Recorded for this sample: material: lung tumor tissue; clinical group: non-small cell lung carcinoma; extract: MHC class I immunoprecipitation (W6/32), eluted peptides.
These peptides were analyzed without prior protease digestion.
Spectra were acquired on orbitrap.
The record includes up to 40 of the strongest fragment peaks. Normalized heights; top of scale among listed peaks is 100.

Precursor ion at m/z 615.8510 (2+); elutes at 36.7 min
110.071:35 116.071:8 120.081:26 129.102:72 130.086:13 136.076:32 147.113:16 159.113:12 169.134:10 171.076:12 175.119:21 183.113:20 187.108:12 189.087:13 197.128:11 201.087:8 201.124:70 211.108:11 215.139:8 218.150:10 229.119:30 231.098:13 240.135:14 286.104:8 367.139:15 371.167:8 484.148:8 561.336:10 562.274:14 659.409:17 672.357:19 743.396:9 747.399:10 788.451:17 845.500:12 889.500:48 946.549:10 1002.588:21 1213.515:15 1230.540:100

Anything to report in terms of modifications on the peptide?
The answer is no.

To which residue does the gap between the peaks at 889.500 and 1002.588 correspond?
The step is 113.088; leucine or isoleucine (L/I) has residue mass 113.084 and matches it.

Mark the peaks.
m/z 147.113: y1 +K
m/z 218.150: y2 +A
m/z 659.409: y6
m/z 788.451: y7 +E
m/z 889.500: y8 +T
m/z 1002.588: y9 +I
m/z 229.119: b2 +EV
m/z 129.102: y1-H2O
m/z 130.086: y1-NH3
m/z 211.108: b2-H2O
m/z 201.124: a2

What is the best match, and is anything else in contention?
{"EVITEAEKIAK": 0.99}

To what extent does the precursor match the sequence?
By calculation the m/z is 615.8506, which means an error of +0.6 ppm.

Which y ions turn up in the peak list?
y1, y2, y6, y7, y8 and y9.

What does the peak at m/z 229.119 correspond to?
m/z 229.119 is identified as b2, representing the first 2 residues (EV), charge 1+.